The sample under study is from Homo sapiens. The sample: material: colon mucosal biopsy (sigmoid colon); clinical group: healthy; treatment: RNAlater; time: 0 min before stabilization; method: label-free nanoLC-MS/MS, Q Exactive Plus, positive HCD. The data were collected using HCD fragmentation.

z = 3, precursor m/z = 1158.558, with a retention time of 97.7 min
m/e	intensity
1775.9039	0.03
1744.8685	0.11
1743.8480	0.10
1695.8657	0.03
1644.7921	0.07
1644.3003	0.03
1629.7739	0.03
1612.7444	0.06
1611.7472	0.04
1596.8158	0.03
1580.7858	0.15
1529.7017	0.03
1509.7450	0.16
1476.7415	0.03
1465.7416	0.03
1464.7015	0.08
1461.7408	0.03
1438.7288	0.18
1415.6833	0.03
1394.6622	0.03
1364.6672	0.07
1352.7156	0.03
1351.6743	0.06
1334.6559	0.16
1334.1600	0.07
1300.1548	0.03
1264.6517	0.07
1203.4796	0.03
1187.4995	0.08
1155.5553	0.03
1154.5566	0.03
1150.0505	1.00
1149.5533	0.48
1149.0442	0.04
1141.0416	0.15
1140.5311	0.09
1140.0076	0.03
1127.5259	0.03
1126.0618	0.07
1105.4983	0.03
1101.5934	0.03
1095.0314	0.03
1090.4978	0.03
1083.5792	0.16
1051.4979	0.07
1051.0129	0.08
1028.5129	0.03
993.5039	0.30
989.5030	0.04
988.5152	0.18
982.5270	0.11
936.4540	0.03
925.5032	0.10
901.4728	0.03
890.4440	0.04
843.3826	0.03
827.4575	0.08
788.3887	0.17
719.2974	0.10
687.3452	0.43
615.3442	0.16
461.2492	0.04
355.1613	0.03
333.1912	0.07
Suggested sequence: (+43.01)-NTGVETTTPSKQSNNKYAASSYLSLTPEQWK (strong)
Modified residues: carbamylation on the N-terminus | Molecular formula: C150H233N41O54 | Bond coverage: 16 of 30 | Source protein: Immunoglobulin lambda constant 6 (IGLC6, P0CF74) | Organism: Homo sapiens | Order taken from the database: N1-E5, T8-N14, N15-K16, P27-E28, W30-K31
Peak assignments:
- y(2), 333.1912
- int. PEQ, 355.1613
- y(3), 461.2492
- y(5), 687.3452
- y(6), 788.3887
- y(7), 901.4728
- y(8), 988.5152
- y(17)++, 993.5039
- y(9)-H2O, 1083.5792
- y(9), 1101.5934
- b(21)++, 1105.4983
- y(20)-H2O++, 1149.0442
- y(20)-NH3++, 1149.5533
- y(20)-NH3++ isotope, 1150.0505
- y(10), 1264.6517
- y(11)-NH3, 1334.6559
- y(11), 1351.6743
- y(24)++, 1364.6672
- y(12), 1438.7288
- y(26)++, 1465.7416
- y(13), 1509.7450
- y(14), 1580.7858
- y(15), 1743.8480